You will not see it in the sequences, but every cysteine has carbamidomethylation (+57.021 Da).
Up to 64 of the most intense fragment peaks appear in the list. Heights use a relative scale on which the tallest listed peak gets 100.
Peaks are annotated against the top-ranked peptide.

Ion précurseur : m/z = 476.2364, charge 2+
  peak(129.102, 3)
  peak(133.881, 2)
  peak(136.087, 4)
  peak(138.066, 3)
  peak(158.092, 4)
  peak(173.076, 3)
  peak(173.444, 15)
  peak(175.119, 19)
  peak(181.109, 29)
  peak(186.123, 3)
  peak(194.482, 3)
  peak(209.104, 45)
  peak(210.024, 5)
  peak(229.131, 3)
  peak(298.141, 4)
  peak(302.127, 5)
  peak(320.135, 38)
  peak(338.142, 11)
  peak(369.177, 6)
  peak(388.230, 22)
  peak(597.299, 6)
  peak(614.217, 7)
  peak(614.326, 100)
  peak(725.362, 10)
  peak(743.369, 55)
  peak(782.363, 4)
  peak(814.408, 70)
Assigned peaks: 158.092 -> y1-NH3; 175.119 -> y1; 181.109 -> a2; 209.104 -> b2; 229.131 -> y2-NH3; 298.141 -> int. AEP; 320.135 -> b3-H2O; 369.177 -> int. PEAA; 388.230 -> y4; 597.299 -> y6-NH3; 614.326 -> y6; 725.362 -> y7-H2O; 743.369 -> y7; 814.408 -> y8
Putative IDs:
1) HAEPEAAAR	firm, 99%
PTMs: none; Theoretical neutral mass: 950.4570 Da; Precursor mass error: +1.3 ppm; Intensity explained: 86%; Protein match: MCG54832 (4930527J03Rik, A0ABJ3HKR3); Location: 29-37; Stretches of unproven order: P4-E5

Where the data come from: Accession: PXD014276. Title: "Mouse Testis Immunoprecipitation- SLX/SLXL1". Species of origin: Mus musculus. Protein cleavage by trypsin. How were the ions fragmented? By HCD.